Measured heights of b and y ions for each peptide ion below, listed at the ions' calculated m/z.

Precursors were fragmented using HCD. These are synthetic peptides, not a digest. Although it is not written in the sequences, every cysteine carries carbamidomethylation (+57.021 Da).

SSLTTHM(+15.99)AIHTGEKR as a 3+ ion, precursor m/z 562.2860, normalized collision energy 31
175.071 | 24 b2
175.119 | 29 y1
303.214 | 38 y2
364.196 | 14 y6++
389.203 | 5 b4
489.278 | 24 y4
529.774 | 29 y9++
548.266 | 19 b10++
590.326 | 43 y5
598.304 | 57 y10++
648.828 | 57 y11++
691.822 | 19 b13++
699.351 | 100 y12++
727.385 | 33 y6
755.893 | 38 y13++
911.506 | 14 y8
958.466 | 10 b9
1058.541 | 5 y9

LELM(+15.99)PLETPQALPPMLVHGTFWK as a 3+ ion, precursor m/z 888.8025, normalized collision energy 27
147.113 | 2 y1
243.134 | 13 b2
356.218 | 18 b3
503.253 | 25 b4
608.321 | 6 y10++
638.330 | 3 y5
656.847 | 100 y11++
713.390 | 5 b6
775.389 | 8 y6
842.433 | 10 b7
861.463 | 11 y15++
874.457 | 3 y7
911.987 | 4 y16++
943.480 | 13 b8
976.509 | 3 y17++
987.541 | 3 y8
1081.577 | 39 y19++
1155.095 | 3 y20++
1168.592 | 4 b10
1211.637 | 3 y21++
1215.634 | 12 y10
1239.629 | 10 b11
1312.687 | 68 y11
1352.713 | 7 b12
1425.771 | 4 y12
1496.808 | 2 y13
1721.920 | 3 y15

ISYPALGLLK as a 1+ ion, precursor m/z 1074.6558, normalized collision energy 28
147.113 | 5 y1
364.187 | 5 b3
373.281 | 7 y3
430.302 | 36 y4
532.277 | 10 b5
543.386 | 20 y5
645.361 | 7 b6
702.382 | 24 b7
711.476 | 100 y7
815.466 | 37 b8
874.540 | 30 y8
928.550 | 18 b9
961.572 | 14 y9

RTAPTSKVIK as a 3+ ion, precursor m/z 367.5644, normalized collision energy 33
147.113 | 38 y1
258.156 | 9 b2
260.197 | 17 y2
329.193 | 100 b3
359.265 | 13 y3
421.248 | 8 b8++
527.294 | 8 b5
574.392 | 7 y5
614.326 | 10 b6
675.440 | 5 y6
742.421 | 7 b7